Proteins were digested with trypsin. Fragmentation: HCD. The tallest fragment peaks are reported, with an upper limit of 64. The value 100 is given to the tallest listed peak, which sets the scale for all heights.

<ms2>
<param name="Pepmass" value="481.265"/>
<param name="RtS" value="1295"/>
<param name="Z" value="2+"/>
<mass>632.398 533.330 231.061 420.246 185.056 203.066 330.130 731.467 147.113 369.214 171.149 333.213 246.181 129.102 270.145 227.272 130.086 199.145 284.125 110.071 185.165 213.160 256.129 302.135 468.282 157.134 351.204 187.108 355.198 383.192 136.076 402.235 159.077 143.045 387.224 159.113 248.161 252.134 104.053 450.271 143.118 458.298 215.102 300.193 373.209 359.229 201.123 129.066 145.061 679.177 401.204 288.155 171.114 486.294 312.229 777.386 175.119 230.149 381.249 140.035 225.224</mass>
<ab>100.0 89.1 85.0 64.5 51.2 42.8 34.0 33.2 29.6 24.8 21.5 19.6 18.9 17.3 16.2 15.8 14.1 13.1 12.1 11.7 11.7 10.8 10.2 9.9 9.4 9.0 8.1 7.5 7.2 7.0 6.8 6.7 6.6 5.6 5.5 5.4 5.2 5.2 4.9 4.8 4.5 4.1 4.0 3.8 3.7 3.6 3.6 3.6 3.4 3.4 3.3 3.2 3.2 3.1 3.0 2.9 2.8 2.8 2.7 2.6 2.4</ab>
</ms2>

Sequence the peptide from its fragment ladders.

Precursor m/z 481.265 at 2+ works out to 960.515 Da neutral mass.

y ladder, starting at 19.018 for water plus a proton, read from the C-terminus:
y1 147.113: +128.095 = K
y2 246.181: +99.068 = V
y3 333.213: +87.032 = S
y4 420.246: +87.033 = S
y5 533.330: +113.084 = L/I
y6 632.398: +99.068 = V
y7 731.467: +99.069 = V
Going from the last y ion to the whole peptide (MH+): 230.06 = perhaps D + D

b ions, from the N-terminus, starting at a proton (1.007):
b2 231.061: +230.054 = perhaps D + D
b3 330.130: +99.069 = V

Together the steps give [230.054]VVLSSVK, with each open stretch written as its mass. Leu and Ile weigh the same, so both are written L.

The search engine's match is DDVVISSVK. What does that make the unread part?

230.054 Da is DD, whose residues add up to 230.054.
The whole peptide comes to 960.513 Da, against 960.515 measured.

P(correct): 0.99
Assigned peaks: 129.10 is y1-H2O+; 130.09 is y1-NH3+; 147.11 is y1+; 159.11 is internal SV-CO; 171.15 is internal VV-CO; 185.17 is internal VI-CO; 187.11 is internal SV; 199.15 is internal VV; 201.12 is internal IS; 203.07 is a2+; 213.16 is internal VI; 215.10 is internal DV; 231.06 is b2+; 246.18 is y2+; 270.15 is internal ISS-H2O; 288.16 is internal ISS; 300.19 is internal VIS; 302.14 is a3+; 312.23 is internal VVI; 330.13 is b3+; 333.21 is y3+; 387.22 is internal VISS; 402.24 is y4-H2O+; 420.25 is y4+; 533.33 is y5+; 632.40 is y6+; 731.47 is y7+